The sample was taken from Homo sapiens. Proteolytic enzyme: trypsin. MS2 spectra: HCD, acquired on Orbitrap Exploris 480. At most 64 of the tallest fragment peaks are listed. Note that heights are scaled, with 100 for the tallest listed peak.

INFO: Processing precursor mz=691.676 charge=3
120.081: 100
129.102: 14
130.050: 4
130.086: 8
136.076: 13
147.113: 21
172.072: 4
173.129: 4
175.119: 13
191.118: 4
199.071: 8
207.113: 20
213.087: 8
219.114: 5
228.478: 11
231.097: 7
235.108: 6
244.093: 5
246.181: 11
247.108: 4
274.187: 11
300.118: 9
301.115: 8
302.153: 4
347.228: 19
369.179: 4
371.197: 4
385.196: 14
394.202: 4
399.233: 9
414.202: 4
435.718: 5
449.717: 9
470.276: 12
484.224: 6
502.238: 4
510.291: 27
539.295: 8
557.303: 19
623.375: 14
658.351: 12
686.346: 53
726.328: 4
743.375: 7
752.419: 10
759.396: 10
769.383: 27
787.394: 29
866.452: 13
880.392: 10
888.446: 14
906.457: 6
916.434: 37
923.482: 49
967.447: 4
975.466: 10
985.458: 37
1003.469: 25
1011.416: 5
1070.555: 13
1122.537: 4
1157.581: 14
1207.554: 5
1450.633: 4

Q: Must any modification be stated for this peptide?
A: No.

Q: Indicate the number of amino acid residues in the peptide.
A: Number of residues: 18.

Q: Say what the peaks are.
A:
- y1, 147.113
- y2, 246.181
- y3, 347.228
- y4, 510.291
- y5, 623.375
- y6, 752.419
- y7, 866.452
- y8, 923.482
- y9, 1070.555
- y10, 1157.581
- b3, 399.233
- b4, 470.276
- b5, 557.303
- b6, 686.346
- b7, 787.394
- b7++, 394.202
- b8, 916.434
- b9, 1003.469
- b9++, 502.238
- b11, 1207.554
- b13, 1450.633
- y1-H2O, 129.102
- y1-NH3, 130.086
- y8-NH3, 906.457
- b3-H2O++, 191.118
- b5-H2O, 539.295
- b7-H2O, 769.383
- b7-H2O++, 385.196
- b8-H2O++, 449.717
- b9-H2O, 985.458
- a6, 658.351
- a7, 759.396
- a8, 888.446
- a9, 975.466
- int. GN, 172.072
- int. SF-CO, 207.113
- int. ET-H2O, 213.087
- int. ET, 231.097
- int. SF, 235.108
- int. NE, 244.093
- int. GNE, 301.115
- imm F, 120.081
- imm Y, 136.076

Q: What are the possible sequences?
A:
#1 RLEASETESFGNEIYTVK - 0.99

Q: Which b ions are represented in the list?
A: b3, b4, b5, b6, b7, b8, b9, b11 and b13.